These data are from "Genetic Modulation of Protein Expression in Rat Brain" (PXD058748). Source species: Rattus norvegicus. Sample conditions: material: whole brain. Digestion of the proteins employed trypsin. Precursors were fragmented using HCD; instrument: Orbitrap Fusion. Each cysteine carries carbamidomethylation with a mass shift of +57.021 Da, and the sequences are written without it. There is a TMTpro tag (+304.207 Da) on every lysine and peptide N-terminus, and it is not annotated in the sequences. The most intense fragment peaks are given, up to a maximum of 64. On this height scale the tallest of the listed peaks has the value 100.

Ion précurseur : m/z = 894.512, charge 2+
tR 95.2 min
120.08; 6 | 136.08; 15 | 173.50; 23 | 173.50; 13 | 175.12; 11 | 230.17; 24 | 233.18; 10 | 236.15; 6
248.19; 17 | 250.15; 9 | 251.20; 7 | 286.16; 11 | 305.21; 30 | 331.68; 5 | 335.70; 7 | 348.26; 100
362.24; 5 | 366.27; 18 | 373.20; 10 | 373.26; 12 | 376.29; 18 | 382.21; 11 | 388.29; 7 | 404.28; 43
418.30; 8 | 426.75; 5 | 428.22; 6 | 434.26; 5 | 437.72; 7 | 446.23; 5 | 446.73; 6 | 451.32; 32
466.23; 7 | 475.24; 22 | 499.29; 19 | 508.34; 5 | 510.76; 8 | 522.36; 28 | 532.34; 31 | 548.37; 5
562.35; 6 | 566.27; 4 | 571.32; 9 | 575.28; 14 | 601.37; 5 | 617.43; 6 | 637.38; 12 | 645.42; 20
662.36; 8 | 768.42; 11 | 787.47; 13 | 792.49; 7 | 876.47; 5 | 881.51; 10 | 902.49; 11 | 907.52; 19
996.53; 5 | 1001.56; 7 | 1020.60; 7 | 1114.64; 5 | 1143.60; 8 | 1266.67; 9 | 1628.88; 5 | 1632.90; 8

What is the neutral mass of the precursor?
A neutral mass of 1787.009 Da follows from (m/z − 1.00728) × 2.

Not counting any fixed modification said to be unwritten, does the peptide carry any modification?
No, none.

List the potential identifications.
VQIFDLMDAK
Posterior probability: 99%

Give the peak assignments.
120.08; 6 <imm. F> | 136.08; 15 <?> | 173.50; 23 <?> | 173.50; 13 <?> | 175.12; 11 <?> | 230.17; 24 <?> | 233.18; 10 <?> | 236.15; 6 <?>
248.19; 17 <?> | 250.15; 9 <?> | 251.20; 7 <?> | 286.16; 11 <?> | 305.21; 30 <whole tag> | 331.68; 5 <?> | 335.70; 7 <?> | 348.26; 100 <?>
362.24; 5 <?> | 366.27; 18 <?> | 373.20; 10 <?> | 373.26; 12 <?> | 376.29; 18 <a1> | 382.21; 11 <?> | 388.29; 7 <?> | 404.28; 43 <b1>
418.30; 8 <?> | 426.75; 5 <?> | 428.22; 6 <?> | 434.26; 5 <?> | 437.72; 7 <?> | 446.23; 5 <?> | 446.73; 6 <?> | 451.32; 32 <y1>
466.23; 7 <?> | 475.24; 22 <?> | 499.29; 19 <?> | 508.34; 5 <?> | 510.76; 8 <?> | 522.36; 28 <y2> | 532.34; 31 <b2> | 548.37; 5 <?>
562.35; 6 <?> | 566.27; 4 <?> | 571.32; 9 <?> | 575.28; 14 <?> | 601.37; 5 <?> | 617.43; 6 <a3> | 637.38; 12 <y3> | 645.42; 20 <b3>
662.36; 8 <?> | 768.42; 11 <y4> | 787.47; 13 <?> | 792.49; 7 <b4> | 876.47; 5 <?> | 881.51; 10 <y5> | 902.49; 11 <?> | 907.52; 19 <b5>
996.53; 5 <y6> | 1001.56; 7 <?> | 1020.60; 7 <b6> | 1114.64; 5 <?> | 1143.60; 8 <y7> | 1266.67; 9 <b8> | 1628.88; 5 <?> | 1632.90; 8 <?>

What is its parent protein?
Serine/threonine-protein kinase Nek7 (Nek7, D3ZBE5), residues 65 to 74.